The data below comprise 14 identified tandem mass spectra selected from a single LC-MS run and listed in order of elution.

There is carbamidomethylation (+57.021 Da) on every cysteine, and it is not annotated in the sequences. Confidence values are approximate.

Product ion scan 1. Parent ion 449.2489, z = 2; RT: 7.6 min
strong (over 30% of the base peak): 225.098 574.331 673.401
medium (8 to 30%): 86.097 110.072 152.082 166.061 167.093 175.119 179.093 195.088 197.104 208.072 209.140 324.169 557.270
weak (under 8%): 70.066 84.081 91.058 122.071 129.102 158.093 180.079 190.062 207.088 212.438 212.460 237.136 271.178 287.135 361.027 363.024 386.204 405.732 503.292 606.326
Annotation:
* 86.097 = imm. L/I
* 110.072 = imm. H
* 158.093 = y1-NH3
* 175.119 = y1
* 197.104 = a2
* 207.088 = b2-H2O
* 209.140 = int. HV-CO
* 225.098 = b2
* 237.136 = int. HV
* 271.178 = y2-NH3
* 287.135 = int. ANT
* 324.169 = b3
* 386.204 = int. VANT
* 405.732 = y7^2
* 503.292 = y4
* 574.331 = y5
* 673.401 = y6
Ranking:
1. SHVANTLR	0.99
Monoisotopic mass: 896.4828 Da | Precursor error: +0.5 ppm | Residues the ladder does not order: N5-L7

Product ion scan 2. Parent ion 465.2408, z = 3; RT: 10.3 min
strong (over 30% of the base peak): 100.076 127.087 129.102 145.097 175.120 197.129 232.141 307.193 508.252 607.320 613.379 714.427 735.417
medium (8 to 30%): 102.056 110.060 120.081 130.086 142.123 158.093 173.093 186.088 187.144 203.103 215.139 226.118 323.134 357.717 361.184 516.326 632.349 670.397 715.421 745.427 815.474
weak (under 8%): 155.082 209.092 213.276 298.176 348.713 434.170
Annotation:
* 102.056 = imm. E
* 120.081 = imm. F
* 145.097 = a2
* 155.082 = b2-H2O
* 158.093 = y1-NH3
* 173.093 = b2
* 175.120 = y1
* 232.141 = y2
* 361.184 = y3
* 508.252 = y4
* 607.320 = y5
* 735.417 = y6
Ranking:
1. ATEDNKKVFEGR	0.99
Monoisotopic mass: 1392.6997 Da | Precursor error: +0.6 ppm | From protein: Large ribosomal subunit protein bL9 (rplI, N0BCB6) | Residues the ladder does not order: A1-T2, E3-K6

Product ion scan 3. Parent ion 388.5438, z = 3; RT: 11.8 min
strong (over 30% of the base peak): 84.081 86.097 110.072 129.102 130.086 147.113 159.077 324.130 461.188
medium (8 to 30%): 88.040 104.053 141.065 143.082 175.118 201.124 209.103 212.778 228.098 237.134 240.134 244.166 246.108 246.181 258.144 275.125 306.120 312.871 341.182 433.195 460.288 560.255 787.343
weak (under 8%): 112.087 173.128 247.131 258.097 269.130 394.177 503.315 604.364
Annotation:
* 84.081 = imm. K-NH3
* 86.097 = imm. L/I
* 88.040 = a1
* 110.072 = imm. H
* 129.102 = y1-H2O
* 130.086 = y1-NH3
* 147.113 = y1
* 159.077 = a2
* 173.128 = int. VT-CO
* 201.124 = int. VT
* 209.103 = int. AH
* 228.098 = int. TGS-H2O
* 237.134 = int. HV
* 240.134 = int. VTG-H2O
* 246.108 = int. TGS
* 246.181 = y2
* 247.131 = int. HH-CO
* 258.144 = int. VTG
* 275.125 = int. HH
* 306.120 = b3-H2O
* 324.130 = b3
* 394.177 = b8-H2O^2
* 433.195 = a4
* 461.188 = b4
* 503.315 = y5
* 560.255 = b5
* 604.364 = y6
* 787.343 = b8-H2O
Ranking:
1. DAHHVTGSIVK	0.99
Monoisotopic mass: 1162.6095 Da | Precursor error: +0.1 ppm | Residues the ladder does not order: D1-H3, G7-I9

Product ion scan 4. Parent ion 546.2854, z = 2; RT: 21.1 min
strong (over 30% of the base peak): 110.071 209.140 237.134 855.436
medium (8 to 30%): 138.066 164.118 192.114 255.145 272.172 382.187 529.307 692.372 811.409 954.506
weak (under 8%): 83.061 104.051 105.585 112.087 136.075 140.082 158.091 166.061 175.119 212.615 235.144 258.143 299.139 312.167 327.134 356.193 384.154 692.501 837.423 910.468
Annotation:
* 110.071 = imm. H
* 112.087 = imm. R-NH3
* 136.075 = imm. Y
* 158.091 = y1-NH3
* 175.119 = y1
* 209.140 = a2
* 237.134 = b2
* 255.145 = y2-NH3
* 258.143 = int. GVT
* 272.172 = y2
* 299.139 = int. YY-CO
* 327.134 = int. YY
* 356.193 = y3-NH3
* 382.187 = b3-H2O
* 384.154 = int. YYG
* 529.307 = y5
* 692.372 = y6
* 837.423 = y7-H2O
* 855.436 = y7
* 954.506 = y8
Ranking:
1. HVYYGVTPR	0.99
Monoisotopic mass: 1090.5560 Da | Precursor error: +0.2 ppm | From protein: Formylmethanofuran dehydrogenase, subunit A (SAMN04488557_3754, A0A1I7NVB7) | Residues the ladder does not order: G5-T7

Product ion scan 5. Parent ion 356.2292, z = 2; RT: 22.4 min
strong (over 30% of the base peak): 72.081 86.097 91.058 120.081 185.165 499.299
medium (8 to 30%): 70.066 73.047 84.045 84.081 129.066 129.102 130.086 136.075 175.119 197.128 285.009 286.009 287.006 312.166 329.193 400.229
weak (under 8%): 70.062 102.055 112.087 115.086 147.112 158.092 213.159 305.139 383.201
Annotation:
* 70.066 = imm. P
* 72.081 = imm. V
* 86.097 = imm. L/I
* 112.087 = imm. R-NH3
* 158.092 = y1-NH3
* 175.119 = y1
* 185.165 = a2
* 213.159 = b2
* 312.166 = y3-NH3
* 329.193 = y3
* 383.201 = y4-NH3
* 400.229 = y4
* 499.299 = y5
Ranking:
1. LVVAPGR	0.95
Monoisotopic mass: 710.4439 Da | Precursor error: -0.1 ppm | From protein: Succinate semialdehyde dehydrogenase (SAMN04488557_1913, A0A1I7NF50) | Residues the ladder does not order: L1-V2, P5-G6

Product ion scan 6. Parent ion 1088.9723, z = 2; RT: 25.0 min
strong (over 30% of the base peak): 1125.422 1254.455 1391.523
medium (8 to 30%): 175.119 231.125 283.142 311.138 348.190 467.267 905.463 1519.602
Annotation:
* 175.119 = y1
* 283.142 = int. YF-CO
* 311.138 = int. YF
* 348.190 = b3
* 905.463 = b7-H2O
* 1125.422 = y9
* 1254.455 = y10
* 1391.523 = y11
* 1519.602 = y12
Ranking:
1. IAYFYKHESCGQCTPCR	0.90
Monoisotopic mass: 2175.9289 Da | Precursor error: +0.5 ppm | From protein: NADH-quinone oxidoreductase subunit F (SAMN04488557_2062, A0A1I7NG43) | Residues the ladder does not order: I1-Y3, F4-Y5, S9-C16

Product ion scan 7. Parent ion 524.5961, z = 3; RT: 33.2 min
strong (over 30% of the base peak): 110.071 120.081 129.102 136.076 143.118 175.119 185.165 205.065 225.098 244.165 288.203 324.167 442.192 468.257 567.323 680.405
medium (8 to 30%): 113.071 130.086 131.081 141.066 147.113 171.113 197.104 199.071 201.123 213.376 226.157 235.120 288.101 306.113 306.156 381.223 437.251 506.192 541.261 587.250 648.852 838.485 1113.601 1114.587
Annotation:
* 110.071 = imm. H
* 129.102 = y1-H2O
* 130.086 = y1-NH3
* 141.066 = b2-CH4SO
* 147.113 = y1
* 197.104 = int. SH-CO
* 205.065 = b2
* 225.098 = int. SH
* 226.157 = y2-H2O
* 235.120 = int. HP
* 244.165 = y2
* 288.101 = b3-H2O
* 306.113 = b3
* 306.156 = int. VSH-H2O
* 324.167 = int. VSH
* 381.223 = y3
* 437.251 = int. LVSH
* 442.192 = b5-CH4SO
* 468.257 = y4
* 506.192 = b5
* 541.261 = b6-CH4SO
* 567.323 = y5
* 587.250 = b6-H2O
* 680.405 = y6
* 838.485 = y8
Ranking:
1. M[Oxidation]GTAEVESALVSHPK	0.99
Monoisotopic mass: 1570.7661 Da | Precursor error: +0.2 ppm | Residues the ladder does not order: M1-G2, A4-E5, V6-E7, S8-A9

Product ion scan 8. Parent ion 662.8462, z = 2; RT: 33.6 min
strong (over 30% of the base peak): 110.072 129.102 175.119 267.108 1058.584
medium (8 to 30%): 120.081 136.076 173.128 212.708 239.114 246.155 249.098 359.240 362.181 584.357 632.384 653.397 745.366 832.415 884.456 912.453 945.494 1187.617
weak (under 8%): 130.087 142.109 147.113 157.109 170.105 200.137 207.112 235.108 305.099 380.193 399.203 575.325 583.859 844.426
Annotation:
* 110.072 = imm. H
* 157.109 = y1-H2O
* 175.119 = y1
* 239.114 = a2
* 249.098 = b2-H2O
* 267.108 = b2
* 359.240 = y3
* 362.181 = b3-H2O
* 380.193 = b3
* 832.415 = y7
* 945.494 = y8
* 1058.584 = y9
* 1187.617 = y10
Ranking:
1. HEILQETDAIR	0.99
Monoisotopic mass: 1323.6783 Da | Precursor error: -0.3 ppm | From protein: Lysophospholipase (SAMN04488557_0571, A0A1I7MWI5) | Residues the ladder does not order: Q5-D8, A9-I10

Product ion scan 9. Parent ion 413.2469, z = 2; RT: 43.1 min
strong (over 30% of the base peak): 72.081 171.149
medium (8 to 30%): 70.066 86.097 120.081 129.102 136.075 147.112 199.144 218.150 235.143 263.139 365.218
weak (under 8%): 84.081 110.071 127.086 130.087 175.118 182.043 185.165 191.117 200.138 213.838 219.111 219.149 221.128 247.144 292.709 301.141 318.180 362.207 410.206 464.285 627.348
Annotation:
* 72.081 = imm. V
* 84.081 = imm. K-NH3
* 120.081 = imm. F
* 129.102 = y1-H2O
* 130.087 = y1-NH3
* 136.075 = imm. Y
* 147.112 = y1
* 171.149 = a2
* 191.117 = int. FA-CO
* 199.144 = b2
* 200.138 = y2-H2O
* 218.150 = y2
* 219.111 = int. FA
* 219.149 = int. VF-CO
* 235.143 = int. VY-CO
* 247.144 = int. VF
* 263.139 = int. VY
* 318.180 = int. VFA
* 362.207 = b3
* 365.218 = y3
* 410.206 = int. YVF
* 464.285 = y4
* 627.348 = y5
Ranking:
1. VVYVFAK	0.99
Monoisotopic mass: 824.4796 Da | Precursor error: -0.5 ppm | From protein: Propionyl-CoA carboxylase beta chain (SAMN04488557_1583, A0A1I7NCN1) | Residues the ladder does not order: none

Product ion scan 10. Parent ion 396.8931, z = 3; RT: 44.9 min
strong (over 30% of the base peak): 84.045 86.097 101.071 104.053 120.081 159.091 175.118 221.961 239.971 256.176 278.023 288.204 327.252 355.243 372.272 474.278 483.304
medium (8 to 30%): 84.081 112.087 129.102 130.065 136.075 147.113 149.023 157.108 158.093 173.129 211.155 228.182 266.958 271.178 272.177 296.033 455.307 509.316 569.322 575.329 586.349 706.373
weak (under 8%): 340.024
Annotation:
* 84.045 = imm. Q-NH3
* 86.097 = imm. L/I
* 101.071 = imm. Q
* 104.053 = imm. M
* 112.087 = imm. R-NH3
* 120.081 = b2-NH3^2
* 157.108 = y1-H2O
* 158.093 = y1-NH3
* 159.091 = imm. W
* 175.118 = y1
* 228.182 = a2
* 256.176 = b2
* 271.178 = y2-NH3
* 288.204 = y2
* 327.252 = a3
* 355.243 = b3
* 455.307 = a4
* 474.278 = y3
* 483.304 = b4
* 575.329 = y4
* 706.373 = y5
Ranking:
1. RVVQMTWLR	0.99
Monoisotopic mass: 1187.6597 Da | Precursor error: -1.9 ppm | Residues the ladder does not order: R1-V2

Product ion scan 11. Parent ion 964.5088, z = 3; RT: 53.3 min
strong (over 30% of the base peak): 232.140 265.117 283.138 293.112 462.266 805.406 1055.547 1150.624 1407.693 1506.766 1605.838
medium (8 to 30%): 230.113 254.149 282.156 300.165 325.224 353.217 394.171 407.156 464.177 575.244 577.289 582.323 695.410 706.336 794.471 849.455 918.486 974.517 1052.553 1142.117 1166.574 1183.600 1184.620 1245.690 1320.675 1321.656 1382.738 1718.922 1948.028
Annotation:
* 230.113 = int. TQ
* 254.149 = int. PVG
* 265.117 = a2
* 293.112 = b2
* 300.165 = int. NGK
* 325.224 = int. KPV
* 353.217 = int. PVGV
* 407.156 = b3
* 462.266 = y4
* 464.177 = b4
* 575.244 = b5-NH3
* 577.289 = y5
* 582.323 = int. PVGVTQ
* 706.336 = y6
* 805.406 = y7
* 918.486 = y8
* 974.517 = y17^2
* 1052.553 = y19^2
* 1055.547 = y9
* 1142.117 = y21-NH3^2
* 1150.624 = y21^2
* 1166.574 = y10-NH3
* 1183.600 = y10
* 1320.675 = y11
* 1407.693 = y12
* 1506.766 = y13
* 1605.838 = y14
* 1718.922 = y15
* 1948.028 = y17
Ranking:
1. YENGKPVGVTQIVVSHQHIVEDLSSR	0.99
Monoisotopic mass: 2890.4937 Da | Precursor error: +3.8 ppm | From protein: Methionine adenosyltransferase (SAMN04488557_3453, A0A1I7NTQ4) | Residues the ladder does not order: Y1-E2, P6-V7, G8-V9, T10-Q11, L23-R26

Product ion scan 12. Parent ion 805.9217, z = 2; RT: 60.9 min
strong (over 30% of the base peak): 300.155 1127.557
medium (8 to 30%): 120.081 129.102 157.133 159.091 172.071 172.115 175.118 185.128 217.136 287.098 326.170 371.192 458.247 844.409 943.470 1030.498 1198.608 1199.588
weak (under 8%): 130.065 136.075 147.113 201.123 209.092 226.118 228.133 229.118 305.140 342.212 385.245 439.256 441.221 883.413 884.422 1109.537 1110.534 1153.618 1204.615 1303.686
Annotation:
* 157.133 = a2
* 159.091 = imm. W
* 172.071 = int. GN
* 175.118 = y1
* 185.128 = b2
* 201.123 = int. DL-CO
* 226.118 = int. QP
* 229.118 = int. DL
* 300.155 = b3
* 371.192 = int. ADLA
* 441.221 = y3-NH3
* 458.247 = y3
* 844.409 = y7
* 943.470 = y8
* 1030.498 = y9
* 1109.537 = y10-H2O
* 1110.534 = y10-NH3
* 1127.557 = y10
* 1198.608 = y11
Ranking:
1. LADLAPSVGNSQPWR	0.99
Monoisotopic mass: 1609.8213 Da | Precursor error: +4.7 ppm | Residues the ladder does not order: L1-A2, G9-Q12, P13-W14

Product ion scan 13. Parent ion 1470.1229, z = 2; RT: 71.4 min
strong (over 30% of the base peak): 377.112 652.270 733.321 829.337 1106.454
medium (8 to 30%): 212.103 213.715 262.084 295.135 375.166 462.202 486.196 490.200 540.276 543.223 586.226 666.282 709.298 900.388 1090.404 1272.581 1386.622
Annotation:
* 212.103 = int. PN
* 262.084 = b2
* 375.166 = int. PNY
* 377.112 = b3
* 462.202 = a4
* 490.200 = b4
* 540.276 = int. PSQNI
* 652.270 = y6
* 709.298 = y7
* 733.321 = b6
* 900.388 = b8-NH3
* 1106.454 = y12
* 1272.581 = b11
* 1386.622 = b12
Ranking:
1. TCDIKDPSQNINWTCPEGGGGPNYAGM	0.90
Monoisotopic mass: 2938.2320 Da | Precursor error: -0.3 ppm | From protein: Electron transfer flavoprotein-ubiquinone oxidoreductase (SAMN04488557_2849, A0A1I7NQA5) | Residues the ladder does not order: T1-C2, K5-D6, P7-I11, W13-C15, P16-G20, P22-M27

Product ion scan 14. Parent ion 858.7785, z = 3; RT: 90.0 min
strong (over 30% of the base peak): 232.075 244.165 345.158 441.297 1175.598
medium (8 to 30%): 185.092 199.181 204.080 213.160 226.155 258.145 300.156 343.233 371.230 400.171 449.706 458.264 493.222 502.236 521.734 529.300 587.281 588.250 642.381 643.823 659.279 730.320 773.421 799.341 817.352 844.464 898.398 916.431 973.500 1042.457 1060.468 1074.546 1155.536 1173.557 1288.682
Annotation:
* 204.080 = a2
* 226.155 = y2-H2O
* 232.075 = b2
* 244.165 = y2
* 258.145 = int. ASV
* 300.156 = int. IAD
* 343.233 = y3
* 345.158 = b3
* 371.230 = int. SGLL
* 458.264 = y4
* 529.300 = y5
* 588.250 = b5
* 642.381 = y6
* 659.279 = b6
* 730.320 = b7
* 773.421 = y7
* 799.341 = b8-H2O
* 817.352 = b8
* 844.464 = y8
* 898.398 = b9-H2O
* 916.431 = b9
* 973.500 = y9
* 1042.457 = b11-H2O
* 1060.468 = b11
* 1074.546 = y10
* 1155.536 = b12-H2O
* 1173.557 = b12
* 1175.598 = y11
* 1288.682 = y12
Ranking:
1. CALQDAASVSGLLITTEAMIADVPK	0.99
Monoisotopic mass: 2573.3081 Da | Precursor error: +2.2 ppm | Residues the ladder does not order: C1-A2, Q4-D5, S10-G11, P24-K25

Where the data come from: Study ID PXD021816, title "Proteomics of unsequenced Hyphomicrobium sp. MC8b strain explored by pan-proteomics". The sample material stems from Hyphomicrobium sp. MC8b. Differential label-free shotgun proteomics of the unsequenced dichloromethane-degrading bacterium Hyphomicrobium sp. MC8b grown with dichloromethane or methanol as sole carbon source (five biological replicates each in the study), searched against a pan-proteome database of 13 Hyphomicrobium genomes. The aim was to identify proteins needed for dichloromethane degradation, notably the DcmA dehalogenase. Recorded for this sample: strain: MC8b; material: cells; medium: mineral minimal medium; time: exponential phase; genome: PRJEB40967. Enzyme used for proteolysis: trypsin. The peptides were measured on Q Exactive HF.